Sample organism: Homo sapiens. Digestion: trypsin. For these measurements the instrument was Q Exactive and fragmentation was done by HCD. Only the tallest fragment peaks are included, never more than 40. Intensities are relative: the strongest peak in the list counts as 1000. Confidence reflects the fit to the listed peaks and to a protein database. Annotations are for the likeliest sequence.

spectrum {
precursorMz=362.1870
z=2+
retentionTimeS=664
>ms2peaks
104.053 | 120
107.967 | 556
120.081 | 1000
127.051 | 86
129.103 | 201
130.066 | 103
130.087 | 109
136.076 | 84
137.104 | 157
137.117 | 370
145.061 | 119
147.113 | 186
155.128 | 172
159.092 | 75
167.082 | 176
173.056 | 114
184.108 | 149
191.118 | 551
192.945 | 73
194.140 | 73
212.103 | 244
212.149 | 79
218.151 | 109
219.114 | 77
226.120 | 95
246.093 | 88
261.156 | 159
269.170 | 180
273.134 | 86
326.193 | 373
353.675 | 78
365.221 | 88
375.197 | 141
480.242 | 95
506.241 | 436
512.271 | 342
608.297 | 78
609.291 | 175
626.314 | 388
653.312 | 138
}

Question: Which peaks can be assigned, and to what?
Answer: y(1) at 155.128, y(2) at 212.149, y(3) at 269.170, y(4) at 326.193, y(5) at 512.271, y(6) at 626.314, b(2) at 212.103, y(1)-H2O at 137.117, y(2)-H2O at 194.140, y(6)-NH3 at 609.291, a(2) at 184.108, p-NH3 2+ at 353.675, Imm-W at 159.092

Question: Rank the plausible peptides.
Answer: PNWGGGK[Label:13C(6)15N(2)], 99%

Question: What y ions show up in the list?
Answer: y1, y2, y3, y4, y5 and y6.